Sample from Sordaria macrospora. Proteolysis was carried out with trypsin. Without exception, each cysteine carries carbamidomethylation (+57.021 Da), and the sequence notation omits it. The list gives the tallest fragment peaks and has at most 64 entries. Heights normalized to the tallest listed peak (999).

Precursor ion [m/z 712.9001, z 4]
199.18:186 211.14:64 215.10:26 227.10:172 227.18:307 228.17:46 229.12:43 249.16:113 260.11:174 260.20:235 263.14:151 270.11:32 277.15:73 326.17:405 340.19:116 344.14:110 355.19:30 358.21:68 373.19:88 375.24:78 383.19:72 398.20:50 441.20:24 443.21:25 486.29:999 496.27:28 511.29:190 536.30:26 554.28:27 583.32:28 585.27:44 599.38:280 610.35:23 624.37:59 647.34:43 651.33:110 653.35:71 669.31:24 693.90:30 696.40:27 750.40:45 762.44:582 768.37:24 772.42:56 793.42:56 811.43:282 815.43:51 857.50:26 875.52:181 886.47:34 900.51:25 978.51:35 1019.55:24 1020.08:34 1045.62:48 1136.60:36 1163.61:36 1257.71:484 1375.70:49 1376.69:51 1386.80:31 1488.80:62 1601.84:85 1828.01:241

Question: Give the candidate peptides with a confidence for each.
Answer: ILMQPLDPLDVEVKPDGIIYLPEIK, 99%

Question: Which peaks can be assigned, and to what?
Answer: 199.18 a2; 211.14 int PL; 215.10 int DV; 227.10 int PE; 227.18 b2; 229.12 int LD; 249.16 int IY-CO; 260.11 int MQ; 260.20 y2; 270.11 int PDG; 277.15 int IY; 326.17 int PLD; 340.19 int LPE; 344.14 int DVE; 358.21 b3; 373.19 int LMQ; 383.19 int PDGI; 398.20 int KPDG; 443.21 int DVEV; 486.29 y4; 496.27 int PDGII; 554.28 int PLDVE; 583.32 b5; 599.38 y5; 651.33 int PLDPLD; 653.35 int PLDVEV; 696.40 b6; 762.44 y6; 793.42 b7-H2O; 811.43 b7; 857.50 y7-H2O; 875.52 y7; 978.51 b18-H2O++; 1045.62 y9; 1136.60 b10; 1257.71 y11; 1828.01 y16

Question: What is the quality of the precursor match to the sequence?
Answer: Using the theoretical m/z of 712.9000, one obtains an error of +0.2 ppm.

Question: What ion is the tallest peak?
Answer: The signal at m/z 486.29 corresponds to y4, namely the last 4 residues (PEIK), charge 1+.

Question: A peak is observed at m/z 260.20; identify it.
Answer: The ion y2 gives the peak at m/z 260.20; it corresponds to the last 2 residues (IK), charge 1+.